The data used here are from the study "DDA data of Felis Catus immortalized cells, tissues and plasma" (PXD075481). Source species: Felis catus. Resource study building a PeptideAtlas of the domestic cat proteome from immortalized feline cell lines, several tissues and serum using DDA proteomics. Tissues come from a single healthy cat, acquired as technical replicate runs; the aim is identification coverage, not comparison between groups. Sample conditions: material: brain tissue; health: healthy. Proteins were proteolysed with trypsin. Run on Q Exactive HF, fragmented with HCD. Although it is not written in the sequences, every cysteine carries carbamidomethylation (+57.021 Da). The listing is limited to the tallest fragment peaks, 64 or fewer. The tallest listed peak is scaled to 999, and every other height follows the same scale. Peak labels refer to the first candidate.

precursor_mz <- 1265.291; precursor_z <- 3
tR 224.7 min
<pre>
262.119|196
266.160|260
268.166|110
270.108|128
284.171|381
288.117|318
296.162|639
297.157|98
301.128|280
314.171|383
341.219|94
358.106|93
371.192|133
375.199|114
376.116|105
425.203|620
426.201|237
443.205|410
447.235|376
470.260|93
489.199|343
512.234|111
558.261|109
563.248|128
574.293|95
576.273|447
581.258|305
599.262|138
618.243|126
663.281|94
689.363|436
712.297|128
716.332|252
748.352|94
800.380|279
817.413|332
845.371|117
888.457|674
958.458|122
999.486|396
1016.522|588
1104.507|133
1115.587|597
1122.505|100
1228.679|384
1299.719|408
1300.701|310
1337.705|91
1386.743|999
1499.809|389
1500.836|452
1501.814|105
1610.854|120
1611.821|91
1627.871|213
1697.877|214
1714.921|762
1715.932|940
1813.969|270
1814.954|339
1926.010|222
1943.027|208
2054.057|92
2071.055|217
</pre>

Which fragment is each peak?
{"y2": 284.17, "y3": 447.24, "y4": 576.27, "y5": 689.36, "y6": 817.41, "y7": 888.46, "y8": 1016.52, "y9": 1115.59, "y10": 1228.68, "y11": 1299.72, "y12": 1386.74, "y13": 1499.81, "y14": 1627.87, "y15": 1714.92, "y16": 1813.97, "y18": 2071.06, "b3": 314.17, "b10": 1122.51, "y2-H2O": 266.16, "y4-H2O": 558.26, "y6-NH3": 800.38, "y8-NH3": 999.49, "y14-NH3": 1610.85, "y15-NH3": 1697.88, "y18-NH3": 2054.06, "b3-H2O": 296.16, "b4-H2O": 425.20, "b5-H2O": 512.23, "b6-H2O": 599.26, "b10-H2O": 1104.51, "internal-FN": 262.12, "internal-AES-H2O": 270.11, "internal-AES": 288.12, "internal-YH": 301.13, "internal-NLL": 341.22, "internal-EMD-H2O": 358.11, "internal-IEQ": 371.19, "internal-FNL": 375.20, "internal-EMD": 376.12, "internal-NLLE": 470.26, "internal-LEMD": 489.20, "y15+i": 1715.93}

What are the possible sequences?
EIAESSMFNLLEMDIEQVSQLSALVQAQLEYHK
How sure: confident, 99%